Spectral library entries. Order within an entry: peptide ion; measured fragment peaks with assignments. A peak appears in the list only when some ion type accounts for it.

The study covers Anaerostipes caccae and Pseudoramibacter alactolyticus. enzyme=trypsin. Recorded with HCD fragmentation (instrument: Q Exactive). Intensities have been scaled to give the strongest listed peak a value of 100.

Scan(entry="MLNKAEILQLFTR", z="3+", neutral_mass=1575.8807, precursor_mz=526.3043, msms=[(120.081, 57, "imm F"), (158.091, 9, "y1-NH3"), (175.118, 29, "y1"), (217.137, 52, "a2"), (242.150, 19, "internal-LQ"), (243.143, 12, "internal-NK"), (245.132, 9, "b2"), (259.140, 21, "y2-NH3"), (276.167, 24, "y2"), (359.176, 14, "b3"), (423.236, 71, "y3"), (536.318, 100, "y4"), (647.353, 43, "y5-NH3"), (664.378, 87, "y5"), (687.353, 50, "b6"), (777.464, 30, "y6"), (800.426, 47, "b7"), (1019.596, 22, "y8"), (1090.624, 20, "y9")])
Confidence: 90%

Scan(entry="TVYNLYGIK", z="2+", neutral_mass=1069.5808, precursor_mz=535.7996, msms=[(74.061, 12, "a1"), (84.081, 11, "imm K-NH3"), (86.097, 35, "imm L/I"), (87.056, 2, "imm N"), (129.102, 21, "y1-H2O"), (130.086, 6, "y1-NH3"), (136.076, 22, "imm Y"), (143.118, 5, "internal-GI-CO"), (147.113, 12, "y1"), (171.113, 2, "internal-GI"), (173.128, 100, "a2"), (200.140, 2, "internal-NL-CO"), (201.123, 19, "b2"), (228.135, 3, "internal-NL"), (260.196, 2, "y2"), (278.114, 9, "internal-YN"), (317.219, 8, "y3"), (334.177, 2, "internal-LYG"), (391.196, 6, "internal-YNL"), (448.221, 2, "internal-NLYG"), (480.282, 10, "y4"), (593.367, 5, "y5"), (853.439, 2, "y7-NH3"), (870.472, 39, "y7")])
Confidence: 99%

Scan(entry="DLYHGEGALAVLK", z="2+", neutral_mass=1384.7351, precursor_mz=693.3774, msms=[(102.055, 17, "imm E"), (110.072, 100, "imm H"), (129.103, 87, "y1-H2O"), (130.086, 28, "y1-NH3"), (136.076, 69, "imm Y"), (143.118, 28, "internal-AV-CO"), (147.113, 47, "y1"), (171.113, 27, "internal-AV"), (201.124, 29, "a2"), (260.197, 25, "y2"), (497.789, 53, "y10 2+"), (579.316, 15, "y11 2+"), (715.307, 9, "b6"), (843.351, 17, "b8"), (857.525, 38, "y9"), (956.437, 24, "b9"), (1027.480, 37, "b10"), (1126.541, 19, "b11")])
Confidence: 99%